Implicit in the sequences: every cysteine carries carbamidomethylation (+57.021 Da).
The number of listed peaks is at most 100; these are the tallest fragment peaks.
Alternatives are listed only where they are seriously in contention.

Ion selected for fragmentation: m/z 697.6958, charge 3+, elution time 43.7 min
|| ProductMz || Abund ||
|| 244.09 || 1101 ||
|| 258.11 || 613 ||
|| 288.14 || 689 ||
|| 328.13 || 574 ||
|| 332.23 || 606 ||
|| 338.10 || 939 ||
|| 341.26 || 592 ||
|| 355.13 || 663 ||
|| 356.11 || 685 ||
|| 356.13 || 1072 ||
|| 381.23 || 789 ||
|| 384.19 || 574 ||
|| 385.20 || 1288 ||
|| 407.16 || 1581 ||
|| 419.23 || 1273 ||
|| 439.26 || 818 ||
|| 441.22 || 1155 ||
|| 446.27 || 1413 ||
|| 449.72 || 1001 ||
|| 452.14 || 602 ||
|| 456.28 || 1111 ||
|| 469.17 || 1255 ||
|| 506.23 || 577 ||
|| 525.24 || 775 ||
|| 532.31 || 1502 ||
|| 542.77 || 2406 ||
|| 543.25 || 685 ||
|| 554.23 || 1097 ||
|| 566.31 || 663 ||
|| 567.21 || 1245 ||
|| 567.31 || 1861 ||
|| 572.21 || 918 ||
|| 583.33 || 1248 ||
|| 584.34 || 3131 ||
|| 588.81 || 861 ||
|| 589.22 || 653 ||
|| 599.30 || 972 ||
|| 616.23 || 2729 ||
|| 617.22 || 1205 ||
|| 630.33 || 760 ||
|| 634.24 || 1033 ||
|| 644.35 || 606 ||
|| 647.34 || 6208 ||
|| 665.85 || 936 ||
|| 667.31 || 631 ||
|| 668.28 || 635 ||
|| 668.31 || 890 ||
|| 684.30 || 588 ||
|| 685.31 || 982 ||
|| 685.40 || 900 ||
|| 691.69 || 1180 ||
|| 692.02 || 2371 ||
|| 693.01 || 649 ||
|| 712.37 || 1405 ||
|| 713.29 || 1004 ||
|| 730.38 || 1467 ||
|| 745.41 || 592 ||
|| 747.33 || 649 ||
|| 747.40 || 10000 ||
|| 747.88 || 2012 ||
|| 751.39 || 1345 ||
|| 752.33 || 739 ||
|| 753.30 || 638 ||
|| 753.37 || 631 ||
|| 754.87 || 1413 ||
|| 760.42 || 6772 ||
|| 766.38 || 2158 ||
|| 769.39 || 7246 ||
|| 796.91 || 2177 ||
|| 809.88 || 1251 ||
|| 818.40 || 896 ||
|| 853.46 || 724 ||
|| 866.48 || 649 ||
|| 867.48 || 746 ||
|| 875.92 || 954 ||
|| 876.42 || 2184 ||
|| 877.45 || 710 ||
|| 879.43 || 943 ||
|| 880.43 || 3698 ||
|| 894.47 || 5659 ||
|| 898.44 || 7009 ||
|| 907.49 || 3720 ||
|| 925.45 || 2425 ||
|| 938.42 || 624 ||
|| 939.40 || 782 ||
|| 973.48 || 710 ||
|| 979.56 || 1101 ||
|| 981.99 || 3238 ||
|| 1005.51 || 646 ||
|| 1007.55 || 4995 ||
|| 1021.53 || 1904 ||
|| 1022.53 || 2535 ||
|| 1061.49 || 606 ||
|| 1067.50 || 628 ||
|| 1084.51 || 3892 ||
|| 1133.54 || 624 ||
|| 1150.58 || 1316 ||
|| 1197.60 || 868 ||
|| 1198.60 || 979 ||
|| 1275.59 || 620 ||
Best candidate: KLVN(deam)QYFLWEGEHNGKK, probability 98%
Chemical formula: C97H143N25O27; Theoretical neutral mass: 2090.0585 Da; Precursor mass error: +3.4 ppm; Share of listed intensity explained: 56%; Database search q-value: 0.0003; Stretches of unproven order: G15-K17
Explained peaks: 244.09 is int. N(deam)Q, 332.23 is y3, 341.26 is b3, 385.20 is y7(2+), 407.16 is int. N(deam)QY, 439.26 is b4-NH3, 441.22 is y8-NH3(2+), 446.27 is y4, 449.72 is y8(2+), 456.28 is b4, 506.23 is int. VN(deam)QY, 542.77 is y9(2+), 554.23 is int. N(deam)QYF, 566.31 is y5-NH3, 567.31 is b5-NH3, 583.33 is y5, 584.34 is b5, 588.81 is b9-NH3(2+), 599.30 is y10(2+), 691.69 is precursor-H2O(3+), 692.02 is precursor-NH3(3+), 712.37 is y6, 730.38 is b6-NH3, 747.40 is b6, 751.39 is y7-H2O, 754.87 is b12(2+), 769.39 is y7, 809.88 is y13-NH3(2+), 818.40 is y13(2+), 875.92 is y14(2+), 877.45 is b7-NH3, 880.43 is b14(2+), 894.47 is b7, 898.44 is y8, 925.45 is y15(2+), 973.48 is y16-NH3(2+), 979.56 is a8, 981.99 is y16(2+), 1007.55 is b8, 1067.50 is y9-NH3, 1084.51 is y9, 1197.60 is y10, 1198.60 is y10 13C

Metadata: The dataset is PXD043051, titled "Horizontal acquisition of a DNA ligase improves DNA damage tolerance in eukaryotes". The biological material was derived from Adineta vaga. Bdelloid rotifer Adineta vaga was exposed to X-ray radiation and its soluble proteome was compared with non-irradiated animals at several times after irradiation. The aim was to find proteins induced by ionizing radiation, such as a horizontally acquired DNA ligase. The sample: material: whole animal soluble protein extract. Digested with trypsin. Run on timsTOF Pro.